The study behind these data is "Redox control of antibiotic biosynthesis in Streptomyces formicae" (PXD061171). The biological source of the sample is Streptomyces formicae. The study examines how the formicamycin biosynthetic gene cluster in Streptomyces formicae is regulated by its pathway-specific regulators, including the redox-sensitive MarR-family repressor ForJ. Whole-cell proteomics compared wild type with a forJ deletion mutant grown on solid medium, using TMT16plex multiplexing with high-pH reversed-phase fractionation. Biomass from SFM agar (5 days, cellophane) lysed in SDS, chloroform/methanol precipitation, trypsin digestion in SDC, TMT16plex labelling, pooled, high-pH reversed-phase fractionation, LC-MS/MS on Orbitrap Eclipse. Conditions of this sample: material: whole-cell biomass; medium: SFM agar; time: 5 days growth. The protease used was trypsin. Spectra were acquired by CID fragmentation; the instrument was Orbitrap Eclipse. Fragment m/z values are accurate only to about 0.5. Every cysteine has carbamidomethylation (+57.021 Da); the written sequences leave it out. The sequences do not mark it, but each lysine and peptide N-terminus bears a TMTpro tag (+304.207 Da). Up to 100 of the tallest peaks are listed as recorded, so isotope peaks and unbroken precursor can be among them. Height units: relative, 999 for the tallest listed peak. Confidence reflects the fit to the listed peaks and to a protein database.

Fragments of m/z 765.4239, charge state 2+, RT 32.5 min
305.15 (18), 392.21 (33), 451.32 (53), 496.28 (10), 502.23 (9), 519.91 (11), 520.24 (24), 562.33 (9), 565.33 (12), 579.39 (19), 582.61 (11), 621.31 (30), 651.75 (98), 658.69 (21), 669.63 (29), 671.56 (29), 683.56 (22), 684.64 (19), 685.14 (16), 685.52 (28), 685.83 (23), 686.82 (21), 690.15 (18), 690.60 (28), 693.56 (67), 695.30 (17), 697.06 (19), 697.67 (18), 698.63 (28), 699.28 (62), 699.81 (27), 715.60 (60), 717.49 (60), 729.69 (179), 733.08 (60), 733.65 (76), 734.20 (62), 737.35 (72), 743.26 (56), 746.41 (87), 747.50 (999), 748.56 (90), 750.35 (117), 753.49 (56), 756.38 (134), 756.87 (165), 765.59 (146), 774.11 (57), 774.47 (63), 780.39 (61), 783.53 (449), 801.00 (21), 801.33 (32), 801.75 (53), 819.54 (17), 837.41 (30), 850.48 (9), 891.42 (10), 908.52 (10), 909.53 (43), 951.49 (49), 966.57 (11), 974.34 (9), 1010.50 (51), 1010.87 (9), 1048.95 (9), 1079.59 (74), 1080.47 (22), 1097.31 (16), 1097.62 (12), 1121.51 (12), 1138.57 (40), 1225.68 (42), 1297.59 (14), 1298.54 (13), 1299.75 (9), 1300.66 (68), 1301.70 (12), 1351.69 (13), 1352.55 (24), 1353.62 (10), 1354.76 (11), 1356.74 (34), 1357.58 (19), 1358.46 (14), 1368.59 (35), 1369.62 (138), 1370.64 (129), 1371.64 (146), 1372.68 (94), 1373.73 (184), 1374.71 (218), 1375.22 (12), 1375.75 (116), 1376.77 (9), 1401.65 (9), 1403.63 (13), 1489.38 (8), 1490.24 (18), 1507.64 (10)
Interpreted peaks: 451.32 y_1, 693.56 y_3, 780.39 y_4, 909.53 y_5, 1010.50 y_6, 1138.57 y_7, 392.21 b_1, 520.24 b_2, 621.31 b_3, 750.35 b_4, 837.41 b_5, 951.49 b_6, 1079.59 b_7, 756.38 prec-H2O(2+), 1080.47 b_7+i
Assignment: SQTESNQK, probable
Precursor mass error: -0.6 ppm; Explained intensity: 14%; Cleavages seen: 7 of 7; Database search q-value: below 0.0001; Neutral mass: 1528.833 Da